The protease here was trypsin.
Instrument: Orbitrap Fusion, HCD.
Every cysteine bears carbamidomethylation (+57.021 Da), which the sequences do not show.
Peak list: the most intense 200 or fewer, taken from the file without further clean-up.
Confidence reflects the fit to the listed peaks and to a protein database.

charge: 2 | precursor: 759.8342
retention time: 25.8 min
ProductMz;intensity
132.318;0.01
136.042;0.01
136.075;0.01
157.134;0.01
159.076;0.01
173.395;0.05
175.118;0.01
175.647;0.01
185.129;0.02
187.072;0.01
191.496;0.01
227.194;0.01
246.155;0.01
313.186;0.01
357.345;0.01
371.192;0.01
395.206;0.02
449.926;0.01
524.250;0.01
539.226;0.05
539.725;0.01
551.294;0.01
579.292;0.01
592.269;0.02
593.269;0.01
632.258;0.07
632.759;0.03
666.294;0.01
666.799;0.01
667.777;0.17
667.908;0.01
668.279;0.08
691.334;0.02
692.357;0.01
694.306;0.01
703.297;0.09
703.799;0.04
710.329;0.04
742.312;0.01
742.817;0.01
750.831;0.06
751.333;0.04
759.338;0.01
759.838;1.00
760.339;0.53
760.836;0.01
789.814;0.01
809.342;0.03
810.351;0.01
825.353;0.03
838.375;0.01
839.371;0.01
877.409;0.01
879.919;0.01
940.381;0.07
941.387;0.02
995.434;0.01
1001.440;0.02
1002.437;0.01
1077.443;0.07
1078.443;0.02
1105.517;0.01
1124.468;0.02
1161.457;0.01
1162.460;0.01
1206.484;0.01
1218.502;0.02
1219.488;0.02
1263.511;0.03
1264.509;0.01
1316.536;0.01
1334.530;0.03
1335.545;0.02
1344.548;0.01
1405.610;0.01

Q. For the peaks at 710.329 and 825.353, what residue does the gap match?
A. The distance between the peaks is 115.024, which fits the residue mass of aspartate (D), 115.027.

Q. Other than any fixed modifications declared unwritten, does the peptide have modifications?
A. No, there is none to report.

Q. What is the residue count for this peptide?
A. Residue count: 13.

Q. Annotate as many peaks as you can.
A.
  175.118 y1 +R
  395.206 y3 +GY
  524.250 y4 +E
  710.329 y5 +W
  825.353 y6 +D
  940.381 y7 +D
  1077.443 y8 +H
  539.226 y8^2+
  1206.484 y9 +E
  1263.511 y10 +G
  632.258 y10^2+
  1334.530 y11 +A
  667.777 y11^2+
  703.297 y12^2+ +A
  185.129 b2 +LA
  313.186 b4 +AG
  579.292 b6 +EH
  694.306 b7 +D
  809.342 b8 +D
  995.434 b9 +W
  1124.468 b10 +E
  1344.548 b12 +GY
  1316.536 y11-H2O
  157.134 a2
  551.294 a6
  750.831 prec-H2O^2+
  759.838 prec^2+
  159.076 internal GE-CO
  187.072 internal GE
  136.075 immonium Y
  539.725 y8^2+ isotope
  632.759 y10^2+ isotope
  668.279 y11^2+ isotope
  703.799 y12^2+ isotope
  751.333 prec-H2O^2+ isotope
  760.339 prec^2+ isotope
  760.836 prec^2+ 2nd isotope
  810.351 b8 isotope
  941.387 y7 isotope
  1078.443 y8 isotope
  1264.509 y10 isotope
  1335.545 y11 isotope

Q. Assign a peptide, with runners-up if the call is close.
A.
- LAAGEHDDWEGYR, probability 99%

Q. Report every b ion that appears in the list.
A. b2, b4, b6, b7, b8, b9, b10 and b12.

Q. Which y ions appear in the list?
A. y1, y3, y4, y5, y6, y7, y8, y9, y10, y11 and y12.

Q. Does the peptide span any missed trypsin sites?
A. There are none.

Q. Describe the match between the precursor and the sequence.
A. Calculated m/z: 759.8340; error: +0.2 ppm.